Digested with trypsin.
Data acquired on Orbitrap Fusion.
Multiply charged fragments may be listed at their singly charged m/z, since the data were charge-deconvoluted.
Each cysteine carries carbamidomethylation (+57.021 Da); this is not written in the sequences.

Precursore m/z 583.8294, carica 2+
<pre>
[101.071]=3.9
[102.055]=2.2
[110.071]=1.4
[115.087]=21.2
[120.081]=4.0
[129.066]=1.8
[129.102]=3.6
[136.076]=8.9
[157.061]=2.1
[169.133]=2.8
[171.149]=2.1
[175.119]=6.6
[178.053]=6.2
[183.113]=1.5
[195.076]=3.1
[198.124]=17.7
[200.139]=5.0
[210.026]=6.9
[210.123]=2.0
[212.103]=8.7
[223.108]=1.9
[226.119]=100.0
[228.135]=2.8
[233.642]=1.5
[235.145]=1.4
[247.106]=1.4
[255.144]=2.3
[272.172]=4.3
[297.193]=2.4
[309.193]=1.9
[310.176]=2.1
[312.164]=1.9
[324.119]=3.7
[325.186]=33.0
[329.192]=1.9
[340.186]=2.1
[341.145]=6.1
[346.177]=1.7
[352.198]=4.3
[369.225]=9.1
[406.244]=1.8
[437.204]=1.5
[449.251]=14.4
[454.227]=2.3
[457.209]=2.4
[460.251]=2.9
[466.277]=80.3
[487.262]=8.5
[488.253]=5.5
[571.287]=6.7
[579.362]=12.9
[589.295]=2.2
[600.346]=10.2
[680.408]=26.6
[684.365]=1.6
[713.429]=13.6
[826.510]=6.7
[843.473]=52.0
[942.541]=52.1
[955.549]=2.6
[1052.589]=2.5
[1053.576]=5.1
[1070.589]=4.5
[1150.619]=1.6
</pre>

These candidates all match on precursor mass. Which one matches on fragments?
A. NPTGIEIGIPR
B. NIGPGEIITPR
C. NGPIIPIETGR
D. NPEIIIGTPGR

D fits best. The counts of b and y ions that match are 5 for A, 4 for B, 2 for C and 12 for D.

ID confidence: fairly high
Explained peaks: 102.055 [imm E]; 175.119 [y1]; 195.076 [b2-NH3]; 212.103 [b2]; 312.164 [y3-NH3]; 324.119 [b3-NH3]; 329.192 [y3]; 341.145 [b3]; 437.204 [b4-NH3]; 454.227 [b4]; 487.262 [y5]; 600.346 [y6]; 680.408 [b6]; 713.429 [y7]; 826.510 [y8]; 955.549 [y9]; 1052.589 [y10]